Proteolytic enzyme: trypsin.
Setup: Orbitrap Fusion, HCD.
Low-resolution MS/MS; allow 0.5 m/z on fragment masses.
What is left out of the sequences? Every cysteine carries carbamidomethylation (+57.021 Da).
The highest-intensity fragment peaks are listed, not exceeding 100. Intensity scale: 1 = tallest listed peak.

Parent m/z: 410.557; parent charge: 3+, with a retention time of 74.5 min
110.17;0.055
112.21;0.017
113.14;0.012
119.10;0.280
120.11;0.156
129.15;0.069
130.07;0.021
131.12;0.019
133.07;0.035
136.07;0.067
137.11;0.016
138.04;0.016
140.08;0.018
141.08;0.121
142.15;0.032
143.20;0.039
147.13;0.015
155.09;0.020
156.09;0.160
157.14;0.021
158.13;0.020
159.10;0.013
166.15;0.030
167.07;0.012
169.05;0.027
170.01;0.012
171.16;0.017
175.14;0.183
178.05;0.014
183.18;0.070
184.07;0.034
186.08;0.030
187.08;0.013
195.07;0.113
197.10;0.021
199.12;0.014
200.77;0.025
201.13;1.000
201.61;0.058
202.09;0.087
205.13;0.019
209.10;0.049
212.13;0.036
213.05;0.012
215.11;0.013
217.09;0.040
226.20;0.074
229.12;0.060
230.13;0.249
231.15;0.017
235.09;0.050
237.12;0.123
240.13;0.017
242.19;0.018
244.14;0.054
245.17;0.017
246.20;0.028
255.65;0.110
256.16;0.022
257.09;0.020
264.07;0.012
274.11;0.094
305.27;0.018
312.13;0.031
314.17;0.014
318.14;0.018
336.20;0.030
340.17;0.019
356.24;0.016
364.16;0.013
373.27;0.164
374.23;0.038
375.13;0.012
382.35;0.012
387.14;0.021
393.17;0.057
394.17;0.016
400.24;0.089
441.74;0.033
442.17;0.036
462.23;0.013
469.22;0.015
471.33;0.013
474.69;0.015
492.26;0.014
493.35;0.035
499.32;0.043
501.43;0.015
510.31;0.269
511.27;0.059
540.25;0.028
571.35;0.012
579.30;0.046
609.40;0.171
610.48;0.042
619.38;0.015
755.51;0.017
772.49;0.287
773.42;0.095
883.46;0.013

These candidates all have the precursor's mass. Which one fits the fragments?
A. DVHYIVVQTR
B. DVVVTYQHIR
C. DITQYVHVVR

(C)

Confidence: near certain
Peak annotations: imm. H (110.17); imm. Y (136.07); y1 (175.14); a2 (201.13); b2 (229.12); y4 2+ (255.65); y2 (274.11); b3-H2O (312.13); y3 (373.27); y3 isotope (374.23); y4-NH3 (493.35); y4 (510.31); y4 isotope (511.27); y5 (609.40); y5 isotope (610.48); y6 (772.49); y6 isotope (773.42)